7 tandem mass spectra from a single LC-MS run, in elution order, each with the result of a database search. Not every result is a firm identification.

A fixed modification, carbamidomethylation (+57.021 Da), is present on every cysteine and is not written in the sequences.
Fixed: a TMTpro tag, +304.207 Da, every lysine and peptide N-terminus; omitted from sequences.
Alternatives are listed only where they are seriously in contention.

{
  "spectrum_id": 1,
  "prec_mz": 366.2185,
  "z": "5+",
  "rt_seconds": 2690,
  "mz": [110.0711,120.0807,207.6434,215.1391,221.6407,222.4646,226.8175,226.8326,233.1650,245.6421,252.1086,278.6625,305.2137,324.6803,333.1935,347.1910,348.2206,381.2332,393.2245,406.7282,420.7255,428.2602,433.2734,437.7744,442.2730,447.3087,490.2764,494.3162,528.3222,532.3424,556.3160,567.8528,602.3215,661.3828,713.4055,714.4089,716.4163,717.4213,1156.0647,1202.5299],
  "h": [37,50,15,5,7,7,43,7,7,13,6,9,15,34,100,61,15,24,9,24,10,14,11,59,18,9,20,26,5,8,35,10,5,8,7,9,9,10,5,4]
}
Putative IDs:
1) HNHFLLN[Ammonia-loss]GKR (70%)
2) other (30%)
Interpreted peaks:
ion	m/z
Imm-H	110.0711
Imm-F	120.0807
b_1++	221.6407
int(NH)	252.1086
b_2++	278.6625
intact tag	305.2137
b_3++	347.1910
y_4++	381.2332
b_4++	420.7255
y_5++	437.7744
b_1	442.2730
y_6++	494.3162
a_2	528.3222
b_2	556.3160
y_7++	567.8528

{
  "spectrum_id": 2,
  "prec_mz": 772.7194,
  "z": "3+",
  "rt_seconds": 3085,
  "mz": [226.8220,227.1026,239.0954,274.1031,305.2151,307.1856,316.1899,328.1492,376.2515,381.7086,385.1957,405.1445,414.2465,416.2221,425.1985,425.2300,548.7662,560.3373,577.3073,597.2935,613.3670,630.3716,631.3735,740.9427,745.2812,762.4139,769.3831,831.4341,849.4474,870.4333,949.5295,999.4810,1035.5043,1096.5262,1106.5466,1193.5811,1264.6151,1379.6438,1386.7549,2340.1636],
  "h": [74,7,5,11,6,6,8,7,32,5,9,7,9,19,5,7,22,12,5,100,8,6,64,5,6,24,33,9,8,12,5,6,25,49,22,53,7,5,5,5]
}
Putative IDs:
1) APSAMSADAP[Oxidation]PETPEEAAPR as its M+1 isotope (90%)
Interpreted peaks:
ion	m/z
int(PE)	227.1026
int(SAD)	274.1031
intact tag	305.2151
int(PET)	328.1492
b_1	376.2515
y_7++	385.1957
int(MSAD)	405.1445
y_4	414.2465
y_10++	548.7662
b_3	560.3373
b_4-H2O	613.3670
b_4	631.3735
b_5	762.4139
y_7	769.3831
b_6-H2O	831.4341
b_6	849.4474
y_8	870.4333
y_9	999.4810
b_8	1035.5043
y_10	1096.5262
b_9	1106.5466

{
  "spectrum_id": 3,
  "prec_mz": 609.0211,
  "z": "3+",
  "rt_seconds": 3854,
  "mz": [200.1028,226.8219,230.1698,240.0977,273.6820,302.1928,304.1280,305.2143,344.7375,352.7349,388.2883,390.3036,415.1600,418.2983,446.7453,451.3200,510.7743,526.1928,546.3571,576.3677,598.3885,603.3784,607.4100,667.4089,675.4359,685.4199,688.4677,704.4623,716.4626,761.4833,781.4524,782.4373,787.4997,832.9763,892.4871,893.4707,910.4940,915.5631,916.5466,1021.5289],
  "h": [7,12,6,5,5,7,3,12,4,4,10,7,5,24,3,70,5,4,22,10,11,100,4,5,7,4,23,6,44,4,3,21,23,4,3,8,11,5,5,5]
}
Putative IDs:
1) LQGIAQQN[Ammonia-loss]SFK (45%)
2) LQGIAQQ[Ammonia-loss]NSFK (30%)
3) other (25%)
Same sequence; the site is what is uncertain.
Interpreted peaks (top candidate):
ion	m/z
int(AQ)	200.1028
intact tag	305.2143
a_1	390.3036
b_1	418.2983
y_5-H2O++	446.7453
y_1	451.3200
y_6-H2O++	510.7743
b_2	546.3571
y_2	598.3885
b_3	603.3784
y_3-H2O	667.4089
y_3	685.4199
a_4	688.4677
b_4	716.4626
y_4	782.4373
b_5	787.4997
y_5-H2O	892.4871
y_5-NH3	893.4707
y_5	910.4940
b_6	915.5631
y_6-NH3	1021.5289

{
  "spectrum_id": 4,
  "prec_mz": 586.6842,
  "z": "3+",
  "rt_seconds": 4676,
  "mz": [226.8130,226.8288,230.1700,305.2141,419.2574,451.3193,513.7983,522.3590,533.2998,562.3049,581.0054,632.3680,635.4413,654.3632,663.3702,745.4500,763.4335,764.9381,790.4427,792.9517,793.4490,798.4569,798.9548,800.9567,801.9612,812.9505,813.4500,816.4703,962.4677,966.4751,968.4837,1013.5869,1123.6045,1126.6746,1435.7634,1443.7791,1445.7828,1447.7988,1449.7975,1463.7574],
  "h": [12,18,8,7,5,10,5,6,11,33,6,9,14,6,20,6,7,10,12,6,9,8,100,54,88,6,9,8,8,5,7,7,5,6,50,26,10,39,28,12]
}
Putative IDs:
1) NNVLALGDLAK and a sodium ion in place of a proton (+21.982 Da), position not fixed by the fragments (40%)
2) other (60%)
Interpreted peaks:
ion	m/z
intact tag	305.2141
b_1	419.2574
y_1	451.3193
y_2	522.3590
b_2	533.2998
prec-NH3+++	581.0054
b_3	632.3680
y_3	635.4413
b_4	745.4500
y_7	1013.5869
b_8	1123.6045
y_8	1126.6746

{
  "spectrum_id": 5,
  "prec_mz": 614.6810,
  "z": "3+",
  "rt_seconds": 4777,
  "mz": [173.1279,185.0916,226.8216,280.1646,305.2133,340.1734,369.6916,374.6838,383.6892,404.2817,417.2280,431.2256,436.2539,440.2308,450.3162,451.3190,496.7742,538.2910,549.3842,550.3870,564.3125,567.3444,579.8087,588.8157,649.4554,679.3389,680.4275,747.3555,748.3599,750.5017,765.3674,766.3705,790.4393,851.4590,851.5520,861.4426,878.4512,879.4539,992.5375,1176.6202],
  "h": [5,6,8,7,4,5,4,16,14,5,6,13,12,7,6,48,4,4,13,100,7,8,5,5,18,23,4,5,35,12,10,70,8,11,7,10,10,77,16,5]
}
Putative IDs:
1) VYLN[Deamidated]GSLSTLNSLR (40%)
2) other (60%)
Interpreted peaks:
ion	m/z
intact tag	305.2133
b_1	404.2817
b_2	567.3444
b_3	680.4275
y_7	790.4393

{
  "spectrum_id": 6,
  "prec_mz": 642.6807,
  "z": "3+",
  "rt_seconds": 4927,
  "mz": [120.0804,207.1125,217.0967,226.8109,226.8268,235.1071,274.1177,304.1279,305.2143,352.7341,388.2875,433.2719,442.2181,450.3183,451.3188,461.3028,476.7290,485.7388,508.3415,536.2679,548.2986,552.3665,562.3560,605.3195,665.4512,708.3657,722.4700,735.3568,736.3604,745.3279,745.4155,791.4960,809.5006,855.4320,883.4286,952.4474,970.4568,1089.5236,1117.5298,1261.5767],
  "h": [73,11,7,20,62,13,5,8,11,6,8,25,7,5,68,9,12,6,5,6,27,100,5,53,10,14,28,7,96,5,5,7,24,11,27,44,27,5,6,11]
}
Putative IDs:
1) QN[Deamidated]GMFSFSGLTK (99%)
Interpreted peaks:
ion	m/z
Imm-F	120.0804
int(FS-CO)	207.1125
int(FS-H2O)	217.0967
int(FS)	235.1071
intact tag	305.2143
y_4-H2O++	352.7341
b_1	433.2719
y_1	451.3188
b_2	548.2986
y_2	552.3665
b_3	605.3195
y_3	665.4512
a_4	708.3657
y_4	722.4700
b_4	736.3604
y_5-H2O	791.4960
y_5	809.5006
a_5	855.4320
b_5	883.4286
b_6-H2O	952.4474
b_6	970.4568
b_7	1117.5298
b_9	1261.5767

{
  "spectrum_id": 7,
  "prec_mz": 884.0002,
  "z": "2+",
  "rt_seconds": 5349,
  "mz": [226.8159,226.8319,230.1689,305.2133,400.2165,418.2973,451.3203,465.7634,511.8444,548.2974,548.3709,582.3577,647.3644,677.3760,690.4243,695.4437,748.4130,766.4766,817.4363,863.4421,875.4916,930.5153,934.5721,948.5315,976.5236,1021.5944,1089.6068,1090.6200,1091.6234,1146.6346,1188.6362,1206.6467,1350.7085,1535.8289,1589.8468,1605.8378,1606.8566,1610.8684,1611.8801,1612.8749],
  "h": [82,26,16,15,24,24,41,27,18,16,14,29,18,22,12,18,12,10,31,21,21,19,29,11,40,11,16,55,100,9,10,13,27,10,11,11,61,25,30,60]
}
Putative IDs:
1) LGSN[Deamidated]SLAELVVFGR (60%)
2) other (40%)
Interpreted peaks:
ion	m/z
intact tag	305.2133
b_1	418.2973
b_4	677.3760
y_6	690.4243
prec-NH3++	875.4916
b_7-H2O	930.5153
b_7	948.5315
y_10	1090.6200

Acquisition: The peptides come from proteins digested with trypsin. Spectra were acquired on Orbitrap Fusion Lumos.